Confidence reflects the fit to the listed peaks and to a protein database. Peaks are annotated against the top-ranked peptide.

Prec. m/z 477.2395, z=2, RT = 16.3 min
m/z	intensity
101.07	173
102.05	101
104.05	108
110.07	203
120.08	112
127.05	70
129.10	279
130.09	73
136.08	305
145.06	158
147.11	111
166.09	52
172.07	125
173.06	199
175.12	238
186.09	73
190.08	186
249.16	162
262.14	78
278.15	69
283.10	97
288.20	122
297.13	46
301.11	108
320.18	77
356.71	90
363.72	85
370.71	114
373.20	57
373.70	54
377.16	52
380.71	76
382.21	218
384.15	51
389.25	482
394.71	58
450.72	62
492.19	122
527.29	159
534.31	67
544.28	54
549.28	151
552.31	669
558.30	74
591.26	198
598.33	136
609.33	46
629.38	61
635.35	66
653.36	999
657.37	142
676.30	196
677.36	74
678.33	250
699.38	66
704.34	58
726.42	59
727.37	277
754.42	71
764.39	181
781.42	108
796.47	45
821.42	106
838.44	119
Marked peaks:
101.07 Q immonium
136.08 Y immonium
145.06 a(2)
173.06 b(2)
175.12 y(1)
186.09 int GQ
283.10 b(3)-H2O
288.20 y(2)
301.11 b(3)
382.21 y(6)-H2O++
384.15 b(4)-H2O
389.25 y(3)
534.31 y(4)-H2O
552.31 y(4)
635.35 y(5)-H2O
653.36 y(5)
764.39 y(6)-NH3
781.42 y(6)
821.42 y(7)-NH3
838.44 y(7)
Possible peptides: {"N[Deamidated]GQTYTIR": "almost certain"}
Modifications: deamidation on N1
Formula: C40H64N12O15
Precursor mass error: +3.2 ppm
Explained intensity: 49%
From protein: Uncharacterized protein (Amuc_1099, B2UR40)
Residues: 255-262
Residues whose order the peaks leave open: none

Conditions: The origin of the sample is Akkermansia muciniphila ATCC BAA-835. Recorded for this sample: strain: MucT (ATCC BAA-835); material: cells; medium: basal medium; treatment: vehicle control; time: 12 h. The digesting enzyme was trypsin. MS2 spectra: HCD, acquired on Orbitrap Exploris 480.